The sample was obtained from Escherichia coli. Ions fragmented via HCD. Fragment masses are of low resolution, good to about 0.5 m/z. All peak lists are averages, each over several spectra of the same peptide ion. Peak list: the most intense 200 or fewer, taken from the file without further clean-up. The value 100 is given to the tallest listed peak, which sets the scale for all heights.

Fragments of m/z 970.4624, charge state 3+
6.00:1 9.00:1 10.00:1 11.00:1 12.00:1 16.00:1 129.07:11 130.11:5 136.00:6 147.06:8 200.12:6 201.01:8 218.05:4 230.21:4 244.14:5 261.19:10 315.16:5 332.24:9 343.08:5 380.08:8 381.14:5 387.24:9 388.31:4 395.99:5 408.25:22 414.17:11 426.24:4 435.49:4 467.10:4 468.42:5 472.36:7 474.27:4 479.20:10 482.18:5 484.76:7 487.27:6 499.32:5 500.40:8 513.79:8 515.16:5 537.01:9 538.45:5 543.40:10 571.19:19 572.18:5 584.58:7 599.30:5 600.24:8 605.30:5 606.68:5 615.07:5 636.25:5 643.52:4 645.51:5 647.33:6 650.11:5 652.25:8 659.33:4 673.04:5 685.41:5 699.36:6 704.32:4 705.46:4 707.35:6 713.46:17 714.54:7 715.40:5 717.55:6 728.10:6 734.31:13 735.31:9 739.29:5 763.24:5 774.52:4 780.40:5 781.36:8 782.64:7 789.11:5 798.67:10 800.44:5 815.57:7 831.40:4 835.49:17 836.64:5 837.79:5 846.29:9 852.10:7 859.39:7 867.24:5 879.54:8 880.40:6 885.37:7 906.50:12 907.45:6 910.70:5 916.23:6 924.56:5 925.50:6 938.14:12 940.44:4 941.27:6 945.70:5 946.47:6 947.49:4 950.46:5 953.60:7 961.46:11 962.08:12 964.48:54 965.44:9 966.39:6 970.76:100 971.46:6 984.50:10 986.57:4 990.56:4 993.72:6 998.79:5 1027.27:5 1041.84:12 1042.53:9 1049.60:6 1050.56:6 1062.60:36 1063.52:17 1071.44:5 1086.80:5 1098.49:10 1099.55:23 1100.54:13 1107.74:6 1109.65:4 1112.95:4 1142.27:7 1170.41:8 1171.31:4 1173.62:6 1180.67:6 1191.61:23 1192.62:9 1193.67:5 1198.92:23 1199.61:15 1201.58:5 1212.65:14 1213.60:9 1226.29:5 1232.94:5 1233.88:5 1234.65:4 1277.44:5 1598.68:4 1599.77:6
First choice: GKDIEGIGDEDLVN[Deamidated]YIDVGATYYFNK (0.98)
Elemental formula: C131H193N29O46
Monoisotopic mass: 2908.3655 Da
Share of listed intensity explained: 26%
Cleavages seen: 14 of 25
Source protein: Outer membrane porin PhoE (phoE, P02932)
Organism: Escherichia coli
Stretches of unproven order: G1-I4, G8-D9, E10-I16, V18-G19
Explained peaks: 964.48 = precursor-H2O³⁺; 1062.60 = y9; 408.25 = y3; 571.19 = y4; 1063.52 = y9 M+1; 835.49 = y6; 713.46 = b7; 734.31 = y5; 906.50 = y7; 414.17 = b4; 261.19 = y2; 543.40 = b5; 600.24 = b6; 147.06 = y1; 885.37 = b9; 714.54 = b7 M+1; 946.47 = y8-NH3; 907.45 = y7 M+1; 136.00 = immonium Y; 867.24 = b16²⁺; 685.41 = a7; 572.18 = y4 M+1; 924.56 = b17²⁺; 244.14 = y2-NH3; 836.64 = y6 M+1; 947.49 = y8-NH3 M+1; 986.57 = a10